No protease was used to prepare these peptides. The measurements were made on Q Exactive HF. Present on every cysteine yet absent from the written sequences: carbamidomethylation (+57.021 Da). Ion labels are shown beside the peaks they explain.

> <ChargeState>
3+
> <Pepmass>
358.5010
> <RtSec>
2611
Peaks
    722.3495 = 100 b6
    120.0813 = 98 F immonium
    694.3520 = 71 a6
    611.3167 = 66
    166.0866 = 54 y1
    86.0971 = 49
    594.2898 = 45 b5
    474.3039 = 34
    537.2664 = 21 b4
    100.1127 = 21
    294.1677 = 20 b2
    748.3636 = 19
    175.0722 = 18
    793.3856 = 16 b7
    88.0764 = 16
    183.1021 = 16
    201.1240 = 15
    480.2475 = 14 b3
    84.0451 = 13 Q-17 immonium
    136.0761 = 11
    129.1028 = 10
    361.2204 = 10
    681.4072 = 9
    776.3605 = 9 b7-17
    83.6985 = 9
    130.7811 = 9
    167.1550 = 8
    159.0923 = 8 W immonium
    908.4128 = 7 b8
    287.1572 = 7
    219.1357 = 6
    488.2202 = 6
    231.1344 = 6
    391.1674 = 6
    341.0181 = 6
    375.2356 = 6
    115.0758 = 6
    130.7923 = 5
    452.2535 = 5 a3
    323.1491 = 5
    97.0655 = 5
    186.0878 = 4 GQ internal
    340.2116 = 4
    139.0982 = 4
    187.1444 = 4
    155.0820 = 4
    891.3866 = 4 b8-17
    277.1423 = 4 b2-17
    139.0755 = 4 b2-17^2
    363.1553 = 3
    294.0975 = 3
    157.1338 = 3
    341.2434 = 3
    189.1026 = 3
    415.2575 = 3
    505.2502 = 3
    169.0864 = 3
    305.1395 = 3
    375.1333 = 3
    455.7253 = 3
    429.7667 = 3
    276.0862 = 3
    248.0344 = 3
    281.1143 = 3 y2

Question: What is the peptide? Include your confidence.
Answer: RHWGGQADF
ID confidence: 0.99

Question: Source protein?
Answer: Integrator complex assembly factor BRAT1 (BRAT1, Q6PJG6), residues 529 to 537.

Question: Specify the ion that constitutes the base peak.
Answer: m/z 722.3495, ion b6, the first 6 residues (RHWGGQ), charge 1+.

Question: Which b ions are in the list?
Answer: b2, b3, b4, b5, b6, b7 and b8.

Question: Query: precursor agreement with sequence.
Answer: -2.5 ppm, based on a calculated m/z of 358.5019.